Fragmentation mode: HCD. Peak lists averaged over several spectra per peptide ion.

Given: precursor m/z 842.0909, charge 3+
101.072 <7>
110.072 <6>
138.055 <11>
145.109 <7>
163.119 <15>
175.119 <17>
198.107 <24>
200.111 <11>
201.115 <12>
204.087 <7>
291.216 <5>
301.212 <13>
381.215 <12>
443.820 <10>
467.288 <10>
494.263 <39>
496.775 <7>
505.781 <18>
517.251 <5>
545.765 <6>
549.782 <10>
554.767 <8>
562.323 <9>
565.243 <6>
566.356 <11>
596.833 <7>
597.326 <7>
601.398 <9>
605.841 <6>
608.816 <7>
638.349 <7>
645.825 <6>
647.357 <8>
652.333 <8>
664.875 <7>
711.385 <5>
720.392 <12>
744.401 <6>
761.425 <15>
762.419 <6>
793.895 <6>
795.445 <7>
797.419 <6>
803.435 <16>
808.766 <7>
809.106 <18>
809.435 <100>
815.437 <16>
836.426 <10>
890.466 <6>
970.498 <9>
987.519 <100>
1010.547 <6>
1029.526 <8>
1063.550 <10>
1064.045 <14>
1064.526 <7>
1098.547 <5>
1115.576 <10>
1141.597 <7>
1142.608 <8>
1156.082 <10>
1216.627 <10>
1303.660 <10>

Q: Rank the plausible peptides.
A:
1) [iTRAQ4plex]-RPS[Phospho]VTQGTGLSTQPEC[Carbamidomethyl]GPK[iTRAQ4plex]R: fairly confident
2) [iTRAQ4plex]-RPSVT[Phospho]QGTGLSTQPEC[Carbamidomethyl]GPK[iTRAQ4plex]R: doubtful
The doubt is over which residue is modified.

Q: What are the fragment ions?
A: [(175.119, "y1"), (601.398, "y4"), (761.425, "y5"), (381.215, "y5 2+"), (890.466, "y6"), (987.519, "y7"), (494.263, "y7 2+"), (1115.576, "y8"), (1216.627, "y9"), (608.816, "y9 2+"), (1303.660, "y10"), (652.333, "y10 2+"), (301.212, "b1"), (554.767, "b9 2+"), (744.401, "y5-NH3"), (970.498, "y7-NH3"), (1098.547, "y8-NH3"), (549.782, "y8-NH3 2+"), (1063.550, "y19-H3PO4 2+"), (467.288, "b3-H3PO4"), (566.356, "b4-H3PO4"), (517.251, "b8-H2O 2+"), (1010.547, "b9-H3PO4"), (505.781, "b9-H3PO4 2+"), (545.765, "b9-H2O 2+"), (562.323, "b10-H3PO4 2+"), (605.841, "b11-H3PO4 2+"), (645.825, "b11-H2O 2+"), (720.392, "b13-H3PO4 2+"), (809.435, "precursor-H3PO4 3+"), (836.426, "precursor-NH3 3+"), (101.072, "immonium Q"), (145.109, "cleaved tag"), (762.419, "y5 isotope"), (1064.045, "y19-H3PO4 2+ isotope")]

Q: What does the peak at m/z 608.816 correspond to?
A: The signal at m/z 608.816 is annotated y9 2+: the last 9 residues (TQPECGPKR), charge 2+.

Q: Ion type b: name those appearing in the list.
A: b1 and b9.

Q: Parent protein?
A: Non-lysosomal glucosylceramidase (Gba2, Q69ZF3), residues 891 to 910.

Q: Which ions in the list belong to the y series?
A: y1, y4, y5, y6, y7, y8, y9 and y10.